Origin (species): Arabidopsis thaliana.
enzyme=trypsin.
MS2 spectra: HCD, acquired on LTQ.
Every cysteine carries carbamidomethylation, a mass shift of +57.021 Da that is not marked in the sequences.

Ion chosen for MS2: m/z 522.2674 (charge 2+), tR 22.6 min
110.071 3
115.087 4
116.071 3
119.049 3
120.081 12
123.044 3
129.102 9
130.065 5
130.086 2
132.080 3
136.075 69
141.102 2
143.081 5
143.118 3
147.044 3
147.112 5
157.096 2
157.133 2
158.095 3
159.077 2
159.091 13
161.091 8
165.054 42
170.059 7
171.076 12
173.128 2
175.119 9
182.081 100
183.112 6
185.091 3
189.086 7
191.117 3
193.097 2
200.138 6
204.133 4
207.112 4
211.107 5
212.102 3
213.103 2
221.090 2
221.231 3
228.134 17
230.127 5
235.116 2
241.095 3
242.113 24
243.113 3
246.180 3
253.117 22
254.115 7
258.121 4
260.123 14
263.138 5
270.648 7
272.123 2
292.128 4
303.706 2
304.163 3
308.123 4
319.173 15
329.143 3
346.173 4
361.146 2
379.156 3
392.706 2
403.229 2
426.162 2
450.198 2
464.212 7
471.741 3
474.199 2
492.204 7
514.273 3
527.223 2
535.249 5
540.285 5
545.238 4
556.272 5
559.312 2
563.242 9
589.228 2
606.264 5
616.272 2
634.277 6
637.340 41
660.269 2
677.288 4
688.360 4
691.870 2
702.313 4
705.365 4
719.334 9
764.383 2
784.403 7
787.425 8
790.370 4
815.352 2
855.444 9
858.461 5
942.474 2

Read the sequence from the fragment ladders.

The precursor is at m/z 522.2674, its charge is 2+, and its neutral mass is 1042.520 Da.

y ions, from the C-terminus, starting at water plus a proton (19.018):
y1 175.119: +156.101 = R
y2 304.163: +129.044 = E
y3 403.229: +99.066 = V
y4 540.285: +137.056 = H
y5 637.340: +97.055 = P
y6 784.403: +147.063 = F
y7 855.444: +71.041 = A
y8 942.474: +87.030 = S
Remaining mass between the last y ion and MH+: 101.05 = T

b series, N-terminal residue first, counted from a proton (1.007):
b2 189.086: +188.079 = possibly G + M, or S + T
b3 260.123: +71.037 = A

The peptide in the match is TSAFPHVER, at 1042.520 Da by calculation.

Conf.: 0.99
Peaks accounted for: y1+ (175.12), y2+ (304.16), y3+ (403.23), y4+ (540.29), y4++ (270.65), y5+ (637.34), y5++ (319.17), y6+ (784.40), y6++ (392.71), y7+ (855.44), y8+ (942.47), y8++ (471.74), b2+ (189.09), b3+ (260.12), b2-H2O+ (171.08), b3-H2O+ (242.11), a2+ (161.09), imm(H) (110.07), imm(F) (120.08)